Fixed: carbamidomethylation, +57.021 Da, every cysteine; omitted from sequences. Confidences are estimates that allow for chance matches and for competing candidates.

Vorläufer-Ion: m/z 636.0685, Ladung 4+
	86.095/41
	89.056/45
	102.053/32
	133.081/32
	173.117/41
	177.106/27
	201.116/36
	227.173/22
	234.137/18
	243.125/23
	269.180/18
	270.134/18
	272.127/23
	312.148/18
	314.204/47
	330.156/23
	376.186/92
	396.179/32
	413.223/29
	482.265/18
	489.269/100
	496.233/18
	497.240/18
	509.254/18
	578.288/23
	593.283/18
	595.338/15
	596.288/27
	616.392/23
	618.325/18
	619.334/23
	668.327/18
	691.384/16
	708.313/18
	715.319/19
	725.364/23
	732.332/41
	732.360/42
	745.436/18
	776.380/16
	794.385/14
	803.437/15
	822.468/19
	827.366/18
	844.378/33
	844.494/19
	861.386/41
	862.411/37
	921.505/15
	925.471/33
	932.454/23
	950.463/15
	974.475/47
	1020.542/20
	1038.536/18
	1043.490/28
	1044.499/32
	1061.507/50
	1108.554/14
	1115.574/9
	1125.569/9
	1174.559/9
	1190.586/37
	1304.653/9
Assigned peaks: y3 (376.186) | y4 (489.269) | y5 (618.325) | y6 (732.360) | y7 (861.386) | y8 (974.475) | y9 (1061.507) | y10 (1190.586) | b3 (314.204) | b9 (925.471) | b10 (1038.536) | b11 (1125.569) | y6-NH3 (715.319) | y7-NH3 (844.378) | y9-H2O (1043.490) | y9-NH3 (1044.499) | b10-H2O (1020.542) | b11-NH3 (1108.554) | imm L/I (86.095) | imm E (102.053)
Likeliest peptide: SLLESPPSNISLLESLENEISNR
Confidence in the match: probable, 90%
Modified residues: none; Calculated monoisotopic mass: 2540.2970 Da; Intensity explained: 44%; Cleavages seen: 12 of 22; Precursor neutral mass: 2540.245 Da

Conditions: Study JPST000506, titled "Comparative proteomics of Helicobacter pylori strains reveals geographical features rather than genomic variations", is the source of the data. Enzymatic digestion was performed using trypsin.